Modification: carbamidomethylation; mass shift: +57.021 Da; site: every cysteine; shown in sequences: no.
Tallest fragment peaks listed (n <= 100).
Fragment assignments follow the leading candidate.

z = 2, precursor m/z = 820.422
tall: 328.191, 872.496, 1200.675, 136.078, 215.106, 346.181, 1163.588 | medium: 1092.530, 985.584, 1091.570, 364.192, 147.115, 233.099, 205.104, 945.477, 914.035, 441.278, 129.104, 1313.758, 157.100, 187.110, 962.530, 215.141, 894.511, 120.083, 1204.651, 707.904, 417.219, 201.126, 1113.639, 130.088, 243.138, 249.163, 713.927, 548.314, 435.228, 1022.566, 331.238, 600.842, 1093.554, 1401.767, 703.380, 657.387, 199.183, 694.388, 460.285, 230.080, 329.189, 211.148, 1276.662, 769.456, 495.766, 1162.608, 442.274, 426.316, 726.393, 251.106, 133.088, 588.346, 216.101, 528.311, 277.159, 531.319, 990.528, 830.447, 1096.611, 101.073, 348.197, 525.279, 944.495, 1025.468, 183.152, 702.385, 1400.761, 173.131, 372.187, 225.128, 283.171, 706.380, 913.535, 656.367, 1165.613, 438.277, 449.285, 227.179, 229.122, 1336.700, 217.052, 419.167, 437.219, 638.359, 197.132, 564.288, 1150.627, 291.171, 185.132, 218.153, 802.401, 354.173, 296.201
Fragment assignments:
y1 +K 147.115
y2 +A 218.153
y3 +L 331.238
y4 +E 460.285
y5 +A 531.319
y6 +Y 694.388
y8 +SI 894.511
y9 +Q 1022.566
y10 +Q 1150.627
y12 +DA 1336.700
b2 +TM 233.099
b4 +AD 419.167
y1-18 129.104
y1-17 130.088
y2-17 201.126
y4-18 442.274
a2 205.104
imm. Q 101.073
imm. Y 136.078
Sequences that fit:
1. TMADAQQSIYAELAK: 90%
Modifications: none
Theoretical neutral mass: 1638.7923 Da
Backbone bonds with an ion: 12 of 14
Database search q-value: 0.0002
From protein: Phosphoribosylamine--glycine ligase (purD, A0A1D2LE71)
Protein positions: 389-403
Precursor neutral mass: 1638.829 Da
Order taken from the database: T1-M2, S8-I9

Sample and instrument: Proteins were subjected to digestion with trypsin. These are HCD spectra acquired on Q Exactive HF-X.